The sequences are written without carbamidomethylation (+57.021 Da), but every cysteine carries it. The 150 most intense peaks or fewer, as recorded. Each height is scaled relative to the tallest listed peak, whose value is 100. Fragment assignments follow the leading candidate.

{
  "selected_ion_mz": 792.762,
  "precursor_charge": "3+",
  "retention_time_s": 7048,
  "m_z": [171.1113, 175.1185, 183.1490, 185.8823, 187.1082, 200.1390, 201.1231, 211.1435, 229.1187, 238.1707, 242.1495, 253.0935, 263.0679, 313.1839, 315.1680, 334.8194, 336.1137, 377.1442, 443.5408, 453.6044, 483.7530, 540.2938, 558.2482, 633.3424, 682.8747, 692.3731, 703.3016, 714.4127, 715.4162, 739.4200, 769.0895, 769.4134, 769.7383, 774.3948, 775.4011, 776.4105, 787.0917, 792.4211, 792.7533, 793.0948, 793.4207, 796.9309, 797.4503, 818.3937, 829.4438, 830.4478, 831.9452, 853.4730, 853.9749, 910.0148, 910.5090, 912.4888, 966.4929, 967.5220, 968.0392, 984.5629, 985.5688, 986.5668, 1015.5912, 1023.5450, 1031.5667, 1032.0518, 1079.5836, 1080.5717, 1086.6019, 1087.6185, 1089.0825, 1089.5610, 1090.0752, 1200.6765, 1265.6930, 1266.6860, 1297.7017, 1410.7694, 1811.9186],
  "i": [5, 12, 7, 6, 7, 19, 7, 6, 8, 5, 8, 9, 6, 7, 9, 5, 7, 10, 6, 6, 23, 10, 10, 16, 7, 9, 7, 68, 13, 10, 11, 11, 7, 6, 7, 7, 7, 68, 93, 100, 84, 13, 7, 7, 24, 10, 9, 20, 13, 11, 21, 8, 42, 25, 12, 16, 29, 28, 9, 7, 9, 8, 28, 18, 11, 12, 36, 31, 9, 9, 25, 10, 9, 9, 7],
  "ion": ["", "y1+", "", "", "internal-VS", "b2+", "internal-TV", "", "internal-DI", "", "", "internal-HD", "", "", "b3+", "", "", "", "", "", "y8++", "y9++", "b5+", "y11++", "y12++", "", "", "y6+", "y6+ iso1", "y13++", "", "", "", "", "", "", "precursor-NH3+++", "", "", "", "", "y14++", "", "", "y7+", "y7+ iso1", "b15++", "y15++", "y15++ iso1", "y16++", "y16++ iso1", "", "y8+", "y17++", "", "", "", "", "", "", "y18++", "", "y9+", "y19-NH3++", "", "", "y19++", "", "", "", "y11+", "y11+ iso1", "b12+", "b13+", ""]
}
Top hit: AKDQDILDLVSVLHDPETVLR
Chance of being right: 0.99
Could also be: none
Chemical formula: C104H174N28O35
Calculated mass: 2375.2696 Da
Matched intensity: 45%
Backbone bonds with an ion: 14 of 20
Observed mass: 2375.264 Da

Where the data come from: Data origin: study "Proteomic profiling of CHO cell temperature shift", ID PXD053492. Sample: Cricetulus griseus. Sample conditions: strain: CHO-K1 (monoclonal antibody producing); material: cells; medium: SFM-II; treatment: temperature shift to 31 °C. Digestion of the proteins employed trypsin. Spectra were acquired by HCD fragmentation; the instrument was Orbitrap Eclipse.